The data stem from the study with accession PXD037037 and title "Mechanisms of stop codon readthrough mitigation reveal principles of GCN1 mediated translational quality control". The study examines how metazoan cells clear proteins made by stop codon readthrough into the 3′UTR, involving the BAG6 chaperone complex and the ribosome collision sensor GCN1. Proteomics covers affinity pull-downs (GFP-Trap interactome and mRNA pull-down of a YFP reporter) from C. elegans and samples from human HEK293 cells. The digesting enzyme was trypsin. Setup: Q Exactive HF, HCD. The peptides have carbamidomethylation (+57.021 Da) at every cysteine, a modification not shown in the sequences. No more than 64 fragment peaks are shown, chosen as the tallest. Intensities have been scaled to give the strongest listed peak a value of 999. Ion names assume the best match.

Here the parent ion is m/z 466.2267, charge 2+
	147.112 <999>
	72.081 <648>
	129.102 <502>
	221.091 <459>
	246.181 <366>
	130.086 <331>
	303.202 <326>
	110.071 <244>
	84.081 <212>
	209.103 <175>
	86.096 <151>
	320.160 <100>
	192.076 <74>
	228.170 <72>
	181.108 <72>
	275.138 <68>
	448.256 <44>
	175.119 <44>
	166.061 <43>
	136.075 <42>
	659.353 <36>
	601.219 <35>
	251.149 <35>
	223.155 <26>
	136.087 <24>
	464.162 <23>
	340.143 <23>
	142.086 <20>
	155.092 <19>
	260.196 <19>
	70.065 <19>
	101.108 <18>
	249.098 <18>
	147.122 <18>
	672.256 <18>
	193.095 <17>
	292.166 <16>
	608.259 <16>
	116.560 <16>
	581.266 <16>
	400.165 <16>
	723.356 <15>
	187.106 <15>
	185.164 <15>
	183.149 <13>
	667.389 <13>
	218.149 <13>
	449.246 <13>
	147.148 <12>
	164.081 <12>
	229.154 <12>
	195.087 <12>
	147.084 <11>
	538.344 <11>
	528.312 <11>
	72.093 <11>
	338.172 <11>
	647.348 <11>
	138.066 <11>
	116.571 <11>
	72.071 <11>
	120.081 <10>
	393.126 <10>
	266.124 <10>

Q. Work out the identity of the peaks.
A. 147.112: y1 +K; 260.196: y2 +I; 723.356: y6; 209.103: b2 +AH; 340.143: b3 +M; 601.219: b5 +M[+15.9949]N; 672.256: b6 +A; 129.102: y1-H2O; 130.086: y1-NH3; 528.312: y5-CH4SO; 659.353: y6-CH4SO; 608.259: b6-CH4SO; 181.108: a2; 393.126: internal-MM[+15.9949]N; 464.162: internal-MM[+15.9949]NA; 84.081: immonium K-NH3; 86.096: immonium L/I; 101.108: immonium K; 110.071: immonium H

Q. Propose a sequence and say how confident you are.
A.
  AHMM[+15.9949]NAIK [highly likely, 95%]

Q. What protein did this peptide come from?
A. Probable rRNA-processing protein EBP2 (EBNA1BP2, Q99848, Homo sapiens), residues 193 to 200.